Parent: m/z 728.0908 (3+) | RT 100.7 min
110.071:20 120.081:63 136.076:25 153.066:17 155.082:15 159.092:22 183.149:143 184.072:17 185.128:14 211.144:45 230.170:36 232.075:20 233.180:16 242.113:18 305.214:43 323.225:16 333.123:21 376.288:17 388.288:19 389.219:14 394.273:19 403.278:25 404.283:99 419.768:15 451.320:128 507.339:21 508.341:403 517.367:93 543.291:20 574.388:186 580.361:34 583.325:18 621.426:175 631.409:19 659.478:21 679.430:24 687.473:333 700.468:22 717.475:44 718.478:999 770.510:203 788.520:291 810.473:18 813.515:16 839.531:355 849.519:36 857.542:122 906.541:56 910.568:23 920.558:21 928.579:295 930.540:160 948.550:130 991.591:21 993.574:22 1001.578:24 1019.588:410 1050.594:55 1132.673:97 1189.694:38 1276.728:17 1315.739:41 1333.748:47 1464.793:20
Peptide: (+304.21)-VIGLTC(+57.02)ALGSGMPLGK(+304.21), near certain
Calculated monoisotopic mass: 2181.2511 Da
Error: -0.2 ppm
From protein: Chloride channel protein 2 (Clcn2, P35525)
Residues: 195-210
Precursor neutral mass: 2181.251 Da
Order not fixed by the main ion series: none
Annotated peaks: 451.320 (y(1)) | 508.341 (y(2)) | 621.426 (y(3)) | 718.478 (y(4)) | 849.519 (y(5)) | 906.541 (y(6)) | 993.574 (y(7)) | 1050.594 (y(8)) | 404.283 (b(1)) | 517.367 (b(2)) | 574.388 (b(3)) | 687.473 (b(4)) | 788.520 (b(5)) | 948.550 (b(6)) | 1019.588 (b(7)) | 1132.673 (b(8)) | 1189.694 (b(9)) | 1276.728 (b(10)) | 1333.748 (b(11)) | 1464.793 (b(12)) | 700.468 (y(4)-H2O) | 770.510 (b(5)-H2O) | 930.540 (b(6)-H2O) | 1001.578 (b(7)-H2O) | 1315.739 (b(11)-H2O) | 376.288 (a(1)) | 659.478 (a(4)) | 920.558 (a(6)) | 991.591 (a(7)) | 183.149 (internal PL-CO) | 185.128 (internal AL) | 211.144 (internal PL) | 232.075 (internal C(+57.02)A) | 333.123 (internal TC(+57.02)A) | 305.214 (intact tag)

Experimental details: Sampled organism(s): Rattus norvegicus. Conditions of this sample: material: hippocampus; time: young adult (8 weeks old at start); tmt mix: ethanol gavage and water gavage rats; fraction: 1. For digestion, trypsin was used. Instrument: Q Exactive HF.